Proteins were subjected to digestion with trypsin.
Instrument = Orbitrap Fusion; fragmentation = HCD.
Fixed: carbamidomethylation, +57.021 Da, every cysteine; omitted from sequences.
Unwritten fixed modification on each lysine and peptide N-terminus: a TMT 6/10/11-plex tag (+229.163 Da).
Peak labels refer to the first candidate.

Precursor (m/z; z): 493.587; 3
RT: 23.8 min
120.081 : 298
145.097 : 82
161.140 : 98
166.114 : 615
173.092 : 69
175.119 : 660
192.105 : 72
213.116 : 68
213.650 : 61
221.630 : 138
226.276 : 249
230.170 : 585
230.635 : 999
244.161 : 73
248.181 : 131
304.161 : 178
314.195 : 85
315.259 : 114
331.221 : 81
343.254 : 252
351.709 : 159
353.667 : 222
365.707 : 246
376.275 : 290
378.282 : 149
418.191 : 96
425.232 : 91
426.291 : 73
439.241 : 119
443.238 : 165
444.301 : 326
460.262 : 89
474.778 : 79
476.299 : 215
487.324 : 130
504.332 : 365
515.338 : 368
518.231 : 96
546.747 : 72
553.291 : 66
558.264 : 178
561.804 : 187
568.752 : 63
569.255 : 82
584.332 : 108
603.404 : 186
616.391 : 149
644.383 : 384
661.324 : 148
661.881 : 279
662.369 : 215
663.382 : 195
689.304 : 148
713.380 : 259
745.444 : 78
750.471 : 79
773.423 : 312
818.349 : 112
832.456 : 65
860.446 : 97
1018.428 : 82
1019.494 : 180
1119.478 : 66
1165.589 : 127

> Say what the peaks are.
TA-CO internal = 145.097; y2++ = 166.114; TA internal = 173.092; y1+ = 175.119; y3-H2O++ = 221.630; tag ion = 230.170; y3++ = 230.635; y2-NH3+ = 314.195; a1+ = 315.259; y2+ = 331.221; b1+ = 343.254; y5++ = 353.667; y6++ = 418.191; b2-H2O+ = 426.291; y3-NH3+ = 443.238; b2+ = 444.301; y3+ = 460.262; b3+ = 515.338; y8++ = 518.231; y4-NH3+ = 558.264; y9++ = 568.752; y9++ isotope = 569.255; a4+ = 616.391; b4+ = 644.383; y5-NH3+ = 689.304; b5+ = 773.423; y6-NH3+ = 818.349; y8-NH3+ = 1018.428; b7+ = 1019.494; y9-NH3+ = 1119.478

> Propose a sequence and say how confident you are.
LTAEEMDERR
Confidence: 99%

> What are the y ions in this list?
y1, y2, y3, y5, y6, y8 and y9.

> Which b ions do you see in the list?
b1, b2, b3, b4, b5 and b7.